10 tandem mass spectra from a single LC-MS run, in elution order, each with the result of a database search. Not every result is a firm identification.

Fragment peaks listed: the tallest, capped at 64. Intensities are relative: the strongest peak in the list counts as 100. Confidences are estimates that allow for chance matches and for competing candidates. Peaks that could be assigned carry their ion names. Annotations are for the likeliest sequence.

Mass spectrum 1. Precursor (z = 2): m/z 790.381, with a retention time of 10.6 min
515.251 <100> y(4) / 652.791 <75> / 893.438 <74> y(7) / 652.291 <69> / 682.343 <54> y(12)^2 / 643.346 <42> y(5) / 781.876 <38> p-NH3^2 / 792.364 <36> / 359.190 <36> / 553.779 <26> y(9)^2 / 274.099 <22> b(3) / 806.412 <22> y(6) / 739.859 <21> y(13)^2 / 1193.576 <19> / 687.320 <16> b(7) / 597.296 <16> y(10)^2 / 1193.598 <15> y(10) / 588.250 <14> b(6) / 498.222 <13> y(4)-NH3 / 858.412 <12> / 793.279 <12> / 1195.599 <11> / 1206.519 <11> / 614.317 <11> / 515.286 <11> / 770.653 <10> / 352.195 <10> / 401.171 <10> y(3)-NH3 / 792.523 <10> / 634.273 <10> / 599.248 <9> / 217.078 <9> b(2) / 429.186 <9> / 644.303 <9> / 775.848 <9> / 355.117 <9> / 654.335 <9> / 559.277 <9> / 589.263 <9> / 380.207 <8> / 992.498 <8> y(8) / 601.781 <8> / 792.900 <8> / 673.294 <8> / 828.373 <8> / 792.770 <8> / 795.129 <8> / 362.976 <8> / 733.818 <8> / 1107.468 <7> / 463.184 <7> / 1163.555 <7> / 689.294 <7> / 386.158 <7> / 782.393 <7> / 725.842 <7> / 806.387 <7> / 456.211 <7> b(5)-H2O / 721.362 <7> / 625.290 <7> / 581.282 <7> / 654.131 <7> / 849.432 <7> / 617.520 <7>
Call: TDGISNVSYKPNER 99%
Elemental formula: C66H106N20O25; Bonds covered: 10 of 13

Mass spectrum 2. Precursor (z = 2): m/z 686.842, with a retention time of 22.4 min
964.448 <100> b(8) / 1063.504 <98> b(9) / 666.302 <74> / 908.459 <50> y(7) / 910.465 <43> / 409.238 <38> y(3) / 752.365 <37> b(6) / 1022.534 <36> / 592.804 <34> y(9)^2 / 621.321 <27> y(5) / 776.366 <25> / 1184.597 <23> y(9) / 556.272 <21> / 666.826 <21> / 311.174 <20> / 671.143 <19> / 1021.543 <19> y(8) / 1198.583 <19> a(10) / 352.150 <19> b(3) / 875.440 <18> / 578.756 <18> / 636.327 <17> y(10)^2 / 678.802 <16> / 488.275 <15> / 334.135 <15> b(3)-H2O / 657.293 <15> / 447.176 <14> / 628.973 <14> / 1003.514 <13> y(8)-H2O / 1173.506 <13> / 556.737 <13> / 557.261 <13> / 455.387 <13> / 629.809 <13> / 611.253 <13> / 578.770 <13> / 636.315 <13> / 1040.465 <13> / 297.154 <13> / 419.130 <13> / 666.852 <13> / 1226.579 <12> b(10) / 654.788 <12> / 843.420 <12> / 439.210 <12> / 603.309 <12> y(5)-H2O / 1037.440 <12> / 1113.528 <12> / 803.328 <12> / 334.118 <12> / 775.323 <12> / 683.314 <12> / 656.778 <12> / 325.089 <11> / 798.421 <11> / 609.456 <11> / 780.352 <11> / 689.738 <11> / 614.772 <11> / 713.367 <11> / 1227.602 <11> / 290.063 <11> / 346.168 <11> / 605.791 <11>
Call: TSYLMRPDVYK 99%
Elemental formula: C62H97N15O18S; Bonds covered: 8 of 10

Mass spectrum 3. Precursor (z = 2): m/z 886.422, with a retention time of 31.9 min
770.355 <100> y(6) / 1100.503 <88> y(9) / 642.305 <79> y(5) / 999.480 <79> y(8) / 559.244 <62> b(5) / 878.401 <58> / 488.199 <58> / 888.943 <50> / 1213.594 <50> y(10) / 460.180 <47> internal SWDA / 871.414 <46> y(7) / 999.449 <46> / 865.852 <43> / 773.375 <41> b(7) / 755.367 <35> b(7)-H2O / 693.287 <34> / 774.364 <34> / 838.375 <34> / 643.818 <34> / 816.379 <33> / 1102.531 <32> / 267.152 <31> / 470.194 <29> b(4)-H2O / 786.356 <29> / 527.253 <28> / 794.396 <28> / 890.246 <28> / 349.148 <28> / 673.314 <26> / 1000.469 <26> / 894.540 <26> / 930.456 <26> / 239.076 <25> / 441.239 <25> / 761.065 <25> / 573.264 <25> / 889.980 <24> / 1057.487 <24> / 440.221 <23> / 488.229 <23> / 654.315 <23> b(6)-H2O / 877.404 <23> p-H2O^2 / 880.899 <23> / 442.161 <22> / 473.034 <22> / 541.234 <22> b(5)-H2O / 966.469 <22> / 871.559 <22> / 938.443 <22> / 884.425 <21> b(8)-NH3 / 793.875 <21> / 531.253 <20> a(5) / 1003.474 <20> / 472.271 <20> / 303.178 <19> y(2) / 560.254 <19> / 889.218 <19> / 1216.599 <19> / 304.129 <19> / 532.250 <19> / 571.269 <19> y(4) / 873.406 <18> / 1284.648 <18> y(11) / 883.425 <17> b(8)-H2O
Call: VSWDALTQTQAMHQR 99%
Elemental formula: C75H118N24O24S; Bonds covered: 9 of 14

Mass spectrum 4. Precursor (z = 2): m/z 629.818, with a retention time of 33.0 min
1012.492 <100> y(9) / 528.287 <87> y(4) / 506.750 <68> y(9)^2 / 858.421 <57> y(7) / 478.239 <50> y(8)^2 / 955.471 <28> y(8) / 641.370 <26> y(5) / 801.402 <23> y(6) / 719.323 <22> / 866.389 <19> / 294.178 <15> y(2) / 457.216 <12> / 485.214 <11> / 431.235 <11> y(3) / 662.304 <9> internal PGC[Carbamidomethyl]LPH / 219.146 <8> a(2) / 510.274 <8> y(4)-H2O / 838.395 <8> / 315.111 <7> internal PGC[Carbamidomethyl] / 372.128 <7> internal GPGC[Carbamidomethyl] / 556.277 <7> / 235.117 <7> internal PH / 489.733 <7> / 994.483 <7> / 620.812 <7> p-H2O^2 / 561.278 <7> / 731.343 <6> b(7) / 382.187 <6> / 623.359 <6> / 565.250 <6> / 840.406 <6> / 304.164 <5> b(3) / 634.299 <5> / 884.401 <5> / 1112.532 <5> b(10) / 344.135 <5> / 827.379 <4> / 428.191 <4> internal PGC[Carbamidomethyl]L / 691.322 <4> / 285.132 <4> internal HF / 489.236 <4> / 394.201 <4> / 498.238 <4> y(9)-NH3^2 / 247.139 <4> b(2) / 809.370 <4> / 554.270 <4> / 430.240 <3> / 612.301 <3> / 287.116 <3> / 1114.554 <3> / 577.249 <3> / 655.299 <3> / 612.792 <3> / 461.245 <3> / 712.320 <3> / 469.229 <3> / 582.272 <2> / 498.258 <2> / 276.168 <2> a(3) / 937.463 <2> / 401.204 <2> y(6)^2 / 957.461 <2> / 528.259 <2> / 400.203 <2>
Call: FVGPGC[Carbamidomethyl]LPHFK 99%
Elemental formula: C60H87N15O13S; Bonds covered: 9 of 10

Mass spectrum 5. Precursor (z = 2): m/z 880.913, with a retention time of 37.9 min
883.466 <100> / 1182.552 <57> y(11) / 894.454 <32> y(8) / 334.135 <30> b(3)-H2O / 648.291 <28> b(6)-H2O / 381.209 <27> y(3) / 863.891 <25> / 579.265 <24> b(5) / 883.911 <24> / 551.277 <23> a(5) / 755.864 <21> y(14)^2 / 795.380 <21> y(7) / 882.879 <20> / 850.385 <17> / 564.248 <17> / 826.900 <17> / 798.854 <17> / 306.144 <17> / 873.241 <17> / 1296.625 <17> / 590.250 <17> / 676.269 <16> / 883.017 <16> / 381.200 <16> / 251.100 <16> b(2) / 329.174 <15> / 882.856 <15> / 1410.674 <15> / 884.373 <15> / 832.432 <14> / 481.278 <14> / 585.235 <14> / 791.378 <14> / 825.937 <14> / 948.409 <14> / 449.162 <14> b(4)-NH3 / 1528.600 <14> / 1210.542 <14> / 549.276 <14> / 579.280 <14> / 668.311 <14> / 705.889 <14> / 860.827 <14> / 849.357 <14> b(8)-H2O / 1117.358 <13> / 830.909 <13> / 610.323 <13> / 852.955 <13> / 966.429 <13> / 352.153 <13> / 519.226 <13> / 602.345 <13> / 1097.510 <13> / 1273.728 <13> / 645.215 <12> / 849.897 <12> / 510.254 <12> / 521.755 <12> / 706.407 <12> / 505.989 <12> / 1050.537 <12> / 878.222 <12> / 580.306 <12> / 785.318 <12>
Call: YSTNISSNVGEEVFSK 90%
Elemental formula: C76H117N19O29; Bonds covered: 5 of 15

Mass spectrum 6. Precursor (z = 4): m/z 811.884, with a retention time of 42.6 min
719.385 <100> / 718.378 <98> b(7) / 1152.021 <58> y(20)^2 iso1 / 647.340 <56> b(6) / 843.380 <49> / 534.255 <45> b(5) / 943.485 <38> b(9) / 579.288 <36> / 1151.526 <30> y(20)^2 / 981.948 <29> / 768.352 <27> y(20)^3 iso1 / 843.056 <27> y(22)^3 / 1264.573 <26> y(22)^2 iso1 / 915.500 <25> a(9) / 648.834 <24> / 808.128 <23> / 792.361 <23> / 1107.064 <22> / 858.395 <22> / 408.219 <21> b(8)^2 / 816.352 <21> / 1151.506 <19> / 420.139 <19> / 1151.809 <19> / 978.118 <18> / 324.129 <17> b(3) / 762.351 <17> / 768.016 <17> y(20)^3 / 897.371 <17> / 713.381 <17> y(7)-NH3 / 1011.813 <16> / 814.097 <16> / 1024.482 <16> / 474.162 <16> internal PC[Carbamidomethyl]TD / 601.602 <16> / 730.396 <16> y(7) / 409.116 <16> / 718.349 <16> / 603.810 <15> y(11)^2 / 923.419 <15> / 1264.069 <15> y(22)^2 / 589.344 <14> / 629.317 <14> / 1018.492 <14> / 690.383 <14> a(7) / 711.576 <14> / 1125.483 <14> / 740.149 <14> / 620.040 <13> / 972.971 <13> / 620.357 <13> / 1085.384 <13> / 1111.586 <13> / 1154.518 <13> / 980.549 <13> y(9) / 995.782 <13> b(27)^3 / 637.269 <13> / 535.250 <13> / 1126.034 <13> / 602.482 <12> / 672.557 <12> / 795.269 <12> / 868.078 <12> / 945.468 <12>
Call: HGEPLLAPQPC[Carbamidomethyl]TDPDHWSPEHLQSPTGLK 90%
Elemental formula: C143H214N40O45S; Bonds covered: 10 of 28

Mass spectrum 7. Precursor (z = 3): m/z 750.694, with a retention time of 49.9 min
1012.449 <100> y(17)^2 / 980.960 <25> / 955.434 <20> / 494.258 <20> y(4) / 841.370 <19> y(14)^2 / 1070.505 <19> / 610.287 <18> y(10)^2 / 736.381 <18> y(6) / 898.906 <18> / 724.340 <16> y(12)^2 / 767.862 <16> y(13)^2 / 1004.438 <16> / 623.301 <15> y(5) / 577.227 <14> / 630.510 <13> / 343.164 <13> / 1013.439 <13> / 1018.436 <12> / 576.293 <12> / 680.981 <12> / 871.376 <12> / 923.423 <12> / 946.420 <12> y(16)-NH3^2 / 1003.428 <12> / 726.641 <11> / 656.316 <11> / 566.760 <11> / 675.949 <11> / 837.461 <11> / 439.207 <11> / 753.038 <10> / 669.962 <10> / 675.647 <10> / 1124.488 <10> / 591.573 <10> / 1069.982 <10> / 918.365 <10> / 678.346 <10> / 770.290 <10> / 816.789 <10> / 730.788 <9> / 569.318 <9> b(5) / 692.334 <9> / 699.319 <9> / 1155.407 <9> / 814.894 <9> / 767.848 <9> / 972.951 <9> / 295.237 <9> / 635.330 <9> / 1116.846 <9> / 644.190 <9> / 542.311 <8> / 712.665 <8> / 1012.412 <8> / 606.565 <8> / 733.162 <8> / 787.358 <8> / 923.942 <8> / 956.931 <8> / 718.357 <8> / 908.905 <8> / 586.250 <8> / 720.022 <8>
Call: ILDNLM[Oxidation]SDLSC[Carbamidomethyl]HVIEPSYK 90%
Elemental formula: C97H156N24O33S2; Bonds covered: 8 of 18

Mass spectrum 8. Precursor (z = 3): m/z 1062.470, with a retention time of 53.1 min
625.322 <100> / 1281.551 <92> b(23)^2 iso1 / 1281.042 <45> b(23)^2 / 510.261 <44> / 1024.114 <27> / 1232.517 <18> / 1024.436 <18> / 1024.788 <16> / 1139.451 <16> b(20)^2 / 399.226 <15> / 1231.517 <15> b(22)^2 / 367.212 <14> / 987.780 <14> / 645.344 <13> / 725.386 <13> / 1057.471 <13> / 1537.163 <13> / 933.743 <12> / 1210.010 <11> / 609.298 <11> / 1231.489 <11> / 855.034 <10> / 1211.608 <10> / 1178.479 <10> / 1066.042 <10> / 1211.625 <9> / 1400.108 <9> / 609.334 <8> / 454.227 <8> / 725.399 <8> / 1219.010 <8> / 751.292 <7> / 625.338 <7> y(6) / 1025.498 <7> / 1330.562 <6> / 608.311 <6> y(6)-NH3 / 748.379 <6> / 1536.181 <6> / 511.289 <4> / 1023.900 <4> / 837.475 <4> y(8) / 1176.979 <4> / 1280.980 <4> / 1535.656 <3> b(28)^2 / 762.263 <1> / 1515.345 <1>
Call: HYYWTSTSGESYDHSSNAGFALVPVGQQP 60%

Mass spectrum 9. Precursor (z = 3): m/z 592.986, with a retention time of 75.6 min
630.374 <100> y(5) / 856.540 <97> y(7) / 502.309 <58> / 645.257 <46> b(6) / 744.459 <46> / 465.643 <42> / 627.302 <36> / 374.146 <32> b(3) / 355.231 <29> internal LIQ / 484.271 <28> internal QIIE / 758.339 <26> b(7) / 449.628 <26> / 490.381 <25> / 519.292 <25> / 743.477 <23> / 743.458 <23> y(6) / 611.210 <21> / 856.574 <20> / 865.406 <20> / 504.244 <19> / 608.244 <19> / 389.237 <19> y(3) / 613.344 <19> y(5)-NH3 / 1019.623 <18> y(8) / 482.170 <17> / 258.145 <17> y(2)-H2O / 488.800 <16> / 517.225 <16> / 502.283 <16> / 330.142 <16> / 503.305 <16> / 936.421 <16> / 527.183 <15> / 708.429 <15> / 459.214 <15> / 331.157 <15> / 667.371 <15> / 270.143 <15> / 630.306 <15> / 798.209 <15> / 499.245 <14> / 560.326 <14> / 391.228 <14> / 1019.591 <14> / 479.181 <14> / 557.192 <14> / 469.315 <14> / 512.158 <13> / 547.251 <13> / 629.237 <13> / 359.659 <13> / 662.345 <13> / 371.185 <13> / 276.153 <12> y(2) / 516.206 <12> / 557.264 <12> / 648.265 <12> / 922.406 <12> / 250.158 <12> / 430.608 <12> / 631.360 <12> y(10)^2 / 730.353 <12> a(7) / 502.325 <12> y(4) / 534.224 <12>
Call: MNQAAELYLIQIIEK 99%
Elemental formula: C80H133N19O24S; Bonds covered: 10 of 14

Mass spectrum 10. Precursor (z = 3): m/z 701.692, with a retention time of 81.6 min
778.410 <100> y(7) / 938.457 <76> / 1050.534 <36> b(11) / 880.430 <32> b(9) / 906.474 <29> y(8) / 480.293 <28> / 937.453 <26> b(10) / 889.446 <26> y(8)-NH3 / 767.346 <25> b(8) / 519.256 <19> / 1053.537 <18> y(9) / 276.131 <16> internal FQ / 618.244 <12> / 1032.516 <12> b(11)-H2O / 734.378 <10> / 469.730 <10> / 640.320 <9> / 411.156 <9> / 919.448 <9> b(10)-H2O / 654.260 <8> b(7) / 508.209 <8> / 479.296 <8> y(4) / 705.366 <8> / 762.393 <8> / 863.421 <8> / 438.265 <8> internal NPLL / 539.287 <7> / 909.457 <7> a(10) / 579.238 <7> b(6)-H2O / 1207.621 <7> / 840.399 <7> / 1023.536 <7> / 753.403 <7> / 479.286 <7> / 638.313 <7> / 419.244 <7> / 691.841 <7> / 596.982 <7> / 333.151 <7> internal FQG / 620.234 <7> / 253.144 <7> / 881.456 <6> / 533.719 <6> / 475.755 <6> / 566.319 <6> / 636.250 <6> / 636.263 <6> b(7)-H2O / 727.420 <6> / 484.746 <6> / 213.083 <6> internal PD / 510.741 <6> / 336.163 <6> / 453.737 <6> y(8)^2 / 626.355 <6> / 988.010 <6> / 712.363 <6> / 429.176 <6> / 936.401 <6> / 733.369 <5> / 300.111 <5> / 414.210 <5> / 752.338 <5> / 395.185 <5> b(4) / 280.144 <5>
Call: EPAPDSGLLGLFQGQNPLLH 90%
Elemental formula: C95H147N25O29; Bonds covered: 9 of 19

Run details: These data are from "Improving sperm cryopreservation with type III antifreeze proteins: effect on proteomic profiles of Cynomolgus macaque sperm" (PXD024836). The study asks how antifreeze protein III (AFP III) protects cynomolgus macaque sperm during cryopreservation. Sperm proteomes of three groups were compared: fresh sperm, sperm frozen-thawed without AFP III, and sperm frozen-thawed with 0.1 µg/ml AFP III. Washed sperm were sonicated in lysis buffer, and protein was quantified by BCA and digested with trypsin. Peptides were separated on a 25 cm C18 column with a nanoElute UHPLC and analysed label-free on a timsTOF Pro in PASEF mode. Recorded for this sample: organism: Macaca fascicularis; material: sperm. The digest was prepared with trypsin. The spectra were recorded on timsTOF Pro.